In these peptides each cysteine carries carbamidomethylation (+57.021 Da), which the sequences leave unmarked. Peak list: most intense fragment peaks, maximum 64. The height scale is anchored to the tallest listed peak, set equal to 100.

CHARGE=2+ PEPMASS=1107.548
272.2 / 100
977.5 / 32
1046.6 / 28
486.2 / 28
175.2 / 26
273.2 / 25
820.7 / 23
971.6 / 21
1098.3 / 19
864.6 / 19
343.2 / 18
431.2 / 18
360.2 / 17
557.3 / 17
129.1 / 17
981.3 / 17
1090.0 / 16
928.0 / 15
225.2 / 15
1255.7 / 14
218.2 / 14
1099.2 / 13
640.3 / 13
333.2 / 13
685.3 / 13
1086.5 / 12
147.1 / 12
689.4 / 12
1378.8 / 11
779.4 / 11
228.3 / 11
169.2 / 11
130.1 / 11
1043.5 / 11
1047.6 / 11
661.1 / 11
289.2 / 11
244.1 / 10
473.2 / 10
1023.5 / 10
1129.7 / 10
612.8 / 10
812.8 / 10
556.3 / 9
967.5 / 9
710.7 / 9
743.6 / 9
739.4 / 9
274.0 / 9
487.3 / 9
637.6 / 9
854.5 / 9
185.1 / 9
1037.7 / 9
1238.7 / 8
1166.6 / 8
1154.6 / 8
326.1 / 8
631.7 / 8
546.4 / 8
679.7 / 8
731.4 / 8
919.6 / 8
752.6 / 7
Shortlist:
#1 (ac)-TVQDATATETHGVTLTDAAAAK - almost certain, 99%
Elemental formula: C92H152N26O37
Share of listed intensity explained: 43%
Bonds covered: 11 of 21
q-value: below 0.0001
Protein: HesB/YadR/YfhF family protein (MSMEG_4272, A0R061)
Position in protein: 2-23
Organism: Mycolicibacterium smegmatis
Residues the ladder does not order: T1-D4, T6-A7, T8-E9, H11-T16
Matched peaks: y1-H2O 129.1, y1 147.1, y2 218.2, b2-H2O 225.2, y3-NH3 272.2, y3 289.2, a3 or y4-NH3 343.2, y4 360.2, y5 431.2, b4 486.2, b4 iso1 487.3, y6 546.4, b5 557.3, b6-H2O 640.3, y15^2 743.6, b18^2 928.0, y20-H2O^2 977.5, b10-NH3 1043.5, y12 1154.6, y13-NH3 1238.7, y13 1255.7

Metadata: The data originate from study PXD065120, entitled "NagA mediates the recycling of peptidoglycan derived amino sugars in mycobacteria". Sample species: Mycolicibacterium smegmatis. Sample details: material: whole cells; medium: Middlebrook 7H9; time: mid-exponential phase (OD600 0.8); genotype: wild type. For digestion, trypsin was used. Tandem mass spectra were obtained on Orbitrap Fusion. MS2 resolution: low (0.5 m/z tolerance).